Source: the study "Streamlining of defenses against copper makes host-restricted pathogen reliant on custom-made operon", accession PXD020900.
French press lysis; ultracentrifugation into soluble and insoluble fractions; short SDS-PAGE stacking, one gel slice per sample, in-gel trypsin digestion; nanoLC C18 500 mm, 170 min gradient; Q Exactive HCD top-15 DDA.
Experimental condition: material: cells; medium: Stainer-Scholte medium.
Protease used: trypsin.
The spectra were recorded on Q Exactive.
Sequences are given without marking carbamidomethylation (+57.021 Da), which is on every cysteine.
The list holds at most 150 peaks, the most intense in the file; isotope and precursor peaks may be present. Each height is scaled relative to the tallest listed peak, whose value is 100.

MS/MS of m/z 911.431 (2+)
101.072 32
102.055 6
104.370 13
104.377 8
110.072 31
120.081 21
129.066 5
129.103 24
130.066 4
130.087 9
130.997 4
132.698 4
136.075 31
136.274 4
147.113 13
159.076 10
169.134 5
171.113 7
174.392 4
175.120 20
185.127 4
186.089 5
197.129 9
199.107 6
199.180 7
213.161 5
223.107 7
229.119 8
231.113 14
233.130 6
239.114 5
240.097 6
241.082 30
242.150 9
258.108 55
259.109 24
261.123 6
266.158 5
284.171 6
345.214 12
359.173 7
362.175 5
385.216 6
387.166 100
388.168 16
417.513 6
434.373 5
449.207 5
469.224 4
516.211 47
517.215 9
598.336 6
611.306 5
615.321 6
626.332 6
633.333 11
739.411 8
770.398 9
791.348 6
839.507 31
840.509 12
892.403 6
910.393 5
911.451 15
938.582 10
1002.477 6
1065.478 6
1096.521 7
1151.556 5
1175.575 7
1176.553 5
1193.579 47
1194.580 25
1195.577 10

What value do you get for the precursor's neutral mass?
1820.847 Da; that is (m/z − 1.00728) times 2.

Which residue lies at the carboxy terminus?
Lysine, written K.

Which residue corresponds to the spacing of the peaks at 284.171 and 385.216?
The spacing comes out at 101.045. That corresponds to threonine (T), residue mass 101.048.

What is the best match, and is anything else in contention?
#1 [Gln->pyro-Glu]-QFQELPYYHTFTHK, probability 99%

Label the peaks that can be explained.
ion	m/z
imm Q	101.072
imm E	102.055
imm H	110.072
imm F	120.081
y(1)-H2O	129.103
y(1)-NH3	130.087
imm Y	136.075
y(1)	147.113
a(2)	231.113
internal PY-CO	233.130
internal HT	239.114
internal QE-H2O	240.097
internal QE	258.108
internal QE 13C	259.109
internal PY	261.123
y(2)	284.171
a(3)	359.173
y(3)	385.216
b(3)	387.166
b(3) 13C	388.168
b(4)	516.211
b(4) 13C	517.215
y(5)-H2O	615.321
y(5)	633.333
y(6)	770.398
y(8)	1096.521
y(9)-H2O	1175.575
y(9)-NH3	1176.553
y(9)	1193.579
y(9) 13C	1194.580
y(9) 13C2	1195.577

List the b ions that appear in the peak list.
b3 and b4.